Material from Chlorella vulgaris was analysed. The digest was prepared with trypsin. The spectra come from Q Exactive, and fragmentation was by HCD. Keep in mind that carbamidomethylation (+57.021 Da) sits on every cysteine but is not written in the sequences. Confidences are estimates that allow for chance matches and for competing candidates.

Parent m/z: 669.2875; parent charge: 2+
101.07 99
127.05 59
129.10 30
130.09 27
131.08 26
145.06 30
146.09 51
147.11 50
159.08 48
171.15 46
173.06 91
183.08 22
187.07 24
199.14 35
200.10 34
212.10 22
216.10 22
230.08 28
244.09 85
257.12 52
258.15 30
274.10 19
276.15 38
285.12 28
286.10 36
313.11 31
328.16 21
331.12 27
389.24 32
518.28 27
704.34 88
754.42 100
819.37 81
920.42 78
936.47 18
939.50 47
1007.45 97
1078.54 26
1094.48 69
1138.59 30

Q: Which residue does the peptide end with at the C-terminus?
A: Residue: lysine (K).

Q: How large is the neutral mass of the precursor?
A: 1336.560 Da, found by subtracting 1.00728 from the m/z and multiplying the difference by 2.

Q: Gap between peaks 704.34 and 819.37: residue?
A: The observed gap, 115.03, agrees with the residue mass of aspartate (D), 115.03.

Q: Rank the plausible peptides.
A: GDASSTDGEELEK
Conf.: high, 99%

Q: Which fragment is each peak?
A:
y1 +K	147.11
y2 +E	276.15
y3 +L	389.24
y4 +E	518.28
y6 +GE	704.34
y7 +D	819.37
y8 +T	920.42
y9 +S	1007.45
y10 +S	1094.48
b2 +GD	173.06
b3 +A	244.09
b4 +S	331.12
y1-H2O	129.10
y1-NH3	130.09
y2-H2O	258.15
b4-H2O	313.11
a2	145.06
a3	216.10
int(AS-CO)	131.08
int(AS)	159.08
int(DA)	187.07
int(DAS)	274.10

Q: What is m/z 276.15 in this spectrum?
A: Assignment for m/z 276.15: y2, i.e. the last 2 residues (EK), charge 1+.

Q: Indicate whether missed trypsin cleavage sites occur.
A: Count: 0.

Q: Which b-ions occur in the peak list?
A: b2, b3 and b4.